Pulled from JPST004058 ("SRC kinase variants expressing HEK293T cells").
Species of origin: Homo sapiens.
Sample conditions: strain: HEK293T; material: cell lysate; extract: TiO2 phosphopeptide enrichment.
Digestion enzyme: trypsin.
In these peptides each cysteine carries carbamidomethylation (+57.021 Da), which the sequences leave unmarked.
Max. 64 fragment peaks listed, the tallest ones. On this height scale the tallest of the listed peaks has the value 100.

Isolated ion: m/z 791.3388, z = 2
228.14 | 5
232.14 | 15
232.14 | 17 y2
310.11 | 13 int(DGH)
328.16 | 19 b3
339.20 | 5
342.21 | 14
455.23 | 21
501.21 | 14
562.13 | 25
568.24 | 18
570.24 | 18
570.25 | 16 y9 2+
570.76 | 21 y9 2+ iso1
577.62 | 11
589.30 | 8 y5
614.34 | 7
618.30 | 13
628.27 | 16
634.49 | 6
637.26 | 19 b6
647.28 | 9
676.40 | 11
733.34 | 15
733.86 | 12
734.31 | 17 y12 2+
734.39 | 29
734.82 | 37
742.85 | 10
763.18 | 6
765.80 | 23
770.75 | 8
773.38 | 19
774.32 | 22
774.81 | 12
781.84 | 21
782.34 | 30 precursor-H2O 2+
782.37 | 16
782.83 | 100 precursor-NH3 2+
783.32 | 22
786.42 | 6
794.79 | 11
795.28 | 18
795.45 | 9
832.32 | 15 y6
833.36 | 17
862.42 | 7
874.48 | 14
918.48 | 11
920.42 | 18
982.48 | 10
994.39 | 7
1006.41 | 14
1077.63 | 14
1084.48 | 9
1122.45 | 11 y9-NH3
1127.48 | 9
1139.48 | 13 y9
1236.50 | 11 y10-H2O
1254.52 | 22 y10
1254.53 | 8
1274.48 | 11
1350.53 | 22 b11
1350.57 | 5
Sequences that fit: {"NNVDGHLY[Phospho]ELDGR": "secure"}
Molecular formula: C63H97N20O26P | Theoretical neutral mass: 1580.6621 Da | Precursor mass error: +0.6 ppm | Bonds covered: 7 of 12 | Protein match: Ubiquitin carboxyl-terminal hydrolase isozyme L1 (UCHL1, P09936) | Species: Homo sapiens | Neutral mass: 1580.663 Da